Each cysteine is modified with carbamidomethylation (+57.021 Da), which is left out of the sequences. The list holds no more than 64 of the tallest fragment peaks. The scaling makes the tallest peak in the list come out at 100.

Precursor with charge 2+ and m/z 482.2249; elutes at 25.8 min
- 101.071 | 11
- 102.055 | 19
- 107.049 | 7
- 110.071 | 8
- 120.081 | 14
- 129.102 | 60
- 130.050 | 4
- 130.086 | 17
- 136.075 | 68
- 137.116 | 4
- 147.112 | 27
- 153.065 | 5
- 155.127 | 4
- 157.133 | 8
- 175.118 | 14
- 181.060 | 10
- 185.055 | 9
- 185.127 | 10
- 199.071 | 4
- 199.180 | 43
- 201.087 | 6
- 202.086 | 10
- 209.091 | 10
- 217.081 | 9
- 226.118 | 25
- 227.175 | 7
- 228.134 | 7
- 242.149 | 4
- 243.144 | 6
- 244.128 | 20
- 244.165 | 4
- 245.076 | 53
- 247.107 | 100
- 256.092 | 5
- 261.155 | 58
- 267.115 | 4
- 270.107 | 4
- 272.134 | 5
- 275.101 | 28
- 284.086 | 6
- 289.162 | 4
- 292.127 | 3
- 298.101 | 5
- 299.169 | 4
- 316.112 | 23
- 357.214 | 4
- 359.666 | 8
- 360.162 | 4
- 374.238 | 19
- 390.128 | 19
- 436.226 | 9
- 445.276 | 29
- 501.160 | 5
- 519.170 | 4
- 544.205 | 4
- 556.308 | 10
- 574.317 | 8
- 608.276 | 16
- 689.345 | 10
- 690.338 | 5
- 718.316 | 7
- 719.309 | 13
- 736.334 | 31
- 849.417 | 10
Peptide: [Gln->pyro-Glu]-QYDEALNK, 0.99
Modifications: cyclisation to pyroglutamate on the N-terminus | Formula: C42H62N10O16 | Error: +0.7 ppm | Explained intensity: 67% | Bond coverage: 6 of 7 | Protein match: DNA-dependent protein kinase catalytic subunit (PRKDC, P78527) | Species: Homo sapiens | Measured neutral mass: 962.435 Da
Peak annotations: {"101.071": "imm Q", "102.055": "imm E", "129.102": "y1-H2O", "130.086": "y1-NH3", "136.075": "imm Y", "147.112": "y1", "157.133": "internal AL-CO", "185.127": "internal AL", "201.087": "internal EA", "217.081": "internal DE-CO", "228.134": "internal LN", "243.144": "y2-H2O", "244.128": "y2-NH3", "245.076": "internal DE", "247.107": "a2", "261.155": "y2", "275.101": "b2", "298.101": "internal DEA-H2O", "299.169": "internal ALN", "316.112": "internal DEA", "357.214": "y3-NH3", "374.238": "y3", "390.128": "b3", "445.276": "y4", "501.160": "b4-H2O", "519.170": "b4", "556.308": "y5-H2O", "574.317": "y5", "689.345": "y6"}

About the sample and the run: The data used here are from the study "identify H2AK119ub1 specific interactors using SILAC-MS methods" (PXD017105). Taxonomy: Homo sapiens. The enzyme used for digestion was trypsin. Which instrument and fragmentation? Q Exactive and HCD.